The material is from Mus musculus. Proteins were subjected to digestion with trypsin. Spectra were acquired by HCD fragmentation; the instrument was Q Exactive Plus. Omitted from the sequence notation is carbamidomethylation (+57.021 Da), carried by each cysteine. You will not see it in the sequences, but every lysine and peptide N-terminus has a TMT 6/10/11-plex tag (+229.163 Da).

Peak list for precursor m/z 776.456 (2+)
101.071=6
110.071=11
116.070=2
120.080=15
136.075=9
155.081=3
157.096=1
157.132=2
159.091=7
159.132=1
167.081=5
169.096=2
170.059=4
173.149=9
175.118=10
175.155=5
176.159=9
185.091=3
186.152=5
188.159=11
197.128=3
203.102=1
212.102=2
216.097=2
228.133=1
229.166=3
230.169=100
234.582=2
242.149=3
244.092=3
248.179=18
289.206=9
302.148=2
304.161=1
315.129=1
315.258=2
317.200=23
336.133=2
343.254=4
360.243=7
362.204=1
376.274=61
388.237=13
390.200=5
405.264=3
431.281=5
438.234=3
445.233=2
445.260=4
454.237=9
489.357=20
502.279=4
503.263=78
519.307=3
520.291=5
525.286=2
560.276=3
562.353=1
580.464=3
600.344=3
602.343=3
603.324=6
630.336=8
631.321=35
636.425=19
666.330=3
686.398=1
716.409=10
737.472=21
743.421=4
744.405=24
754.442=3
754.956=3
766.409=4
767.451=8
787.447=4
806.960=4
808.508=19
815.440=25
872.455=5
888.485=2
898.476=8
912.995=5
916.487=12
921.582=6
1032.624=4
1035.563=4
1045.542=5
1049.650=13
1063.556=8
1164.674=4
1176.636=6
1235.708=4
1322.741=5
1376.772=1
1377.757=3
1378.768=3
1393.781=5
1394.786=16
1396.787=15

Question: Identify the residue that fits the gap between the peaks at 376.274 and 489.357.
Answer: The interval measures 113.083 and matches leucine or isoleucine (L/I), residue mass 113.084.

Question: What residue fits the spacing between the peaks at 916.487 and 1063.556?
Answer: The two peaks differ by 147.069; this matches phenylalanine (F), residue mass 147.068.

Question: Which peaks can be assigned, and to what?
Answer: y1 +K = 376.274, y2 +L = 489.357, y3 +F = 636.425, y4 +T = 737.472, y5 +A = 808.508, y7 +QL = 1049.650, y8 +D = 1164.674, y9 +A = 1235.708, b1 +S = 317.200, b2 +A = 388.237, b3 +D = 503.263, b4 +Q = 631.321, b5 +L = 744.405, b6 +A = 815.440, b7 +T = 916.487, b8 +F = 1063.556, b9 +L = 1176.636, y7-NH3 = 1032.624, b7-H2O = 898.476, b8-H2O = 1045.542, a1 = 289.206, a2 = 360.243, a4 = 603.324, a5 = 716.409, a6 = 787.447, a8 = 1035.563, precursor-H2O^2 = 767.451, internal-DQ-CO = 216.097, internal-QL = 242.149, internal-DQ = 244.092, internal-ADQ = 315.129, internal-TFL = 362.204, immonium Q = 101.071, immonium F = 120.080, cleaved tag = 230.169

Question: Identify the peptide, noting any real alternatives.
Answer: SADQLATFLK - almost certain

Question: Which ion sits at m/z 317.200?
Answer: That's b1 at m/z 317.200, in other words the first residue (S), charge 1+.

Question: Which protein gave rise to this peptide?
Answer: FRY like transcription coactivator (Fryl, F8VQ05), residues 1781 to 1790.

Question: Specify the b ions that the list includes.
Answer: b1, b2, b3, b4, b5, b6, b7, b8 and b9.

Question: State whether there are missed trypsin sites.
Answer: No missed cleavages.